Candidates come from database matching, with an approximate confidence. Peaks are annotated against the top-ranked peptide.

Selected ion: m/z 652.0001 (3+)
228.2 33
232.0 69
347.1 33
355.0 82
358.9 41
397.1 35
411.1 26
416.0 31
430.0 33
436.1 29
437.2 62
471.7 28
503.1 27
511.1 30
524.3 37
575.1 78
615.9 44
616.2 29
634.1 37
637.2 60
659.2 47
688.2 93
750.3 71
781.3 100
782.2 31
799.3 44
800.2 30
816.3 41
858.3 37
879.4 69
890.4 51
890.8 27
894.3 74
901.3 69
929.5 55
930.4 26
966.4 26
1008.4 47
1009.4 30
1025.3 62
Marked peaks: 232.0 (y2 +GR), 347.1 (y3 +D), 575.1 (y5 +LD), 688.2 (y6 +I), 816.3 (y7 +Q), 929.5 (y8 +L), 781.3 (b7), 894.3 (b8 +I), 1025.3 (b9 +M), 634.1 (b11++ +LQ), 890.4 (b16++), 503.1 (b5-NH3), 782.2 (b7 13C), 930.4 (y8 13C)
Proposed sequence: AHPDVFNIMLQILDDGR
ID confidence: strong
Close rivals: none
PTMs: none
Elemental formula: C86H136N24O26S
Monoisotopic mass: 1952.9778 Da
Backbone bonds with an ion: 9 of 16
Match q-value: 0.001
Protein: Chaperone protein ClpB (clpB, Q118T1)
Protein positions: 688-704
Species: Trichodesmium erythraeum
Precursor neutral mass: 1952.978 Da

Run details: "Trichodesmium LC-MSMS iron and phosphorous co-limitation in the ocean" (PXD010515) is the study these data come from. The biological material was derived from Trichodesmium erythraeum IMS101. Proteins extracted, embedded in polyacrylamide tube gel, reduced, alkylated, trypsin digested, peptides extracted; label-free LC-MS/MS on Orbitrap Fusion. Recorded for this sample: strain: IMS101. Protease for the digest: trypsin. The instrument in this experiment was Orbitrap Fusion. Expect fragment mass errors of up to 0.5 m/z.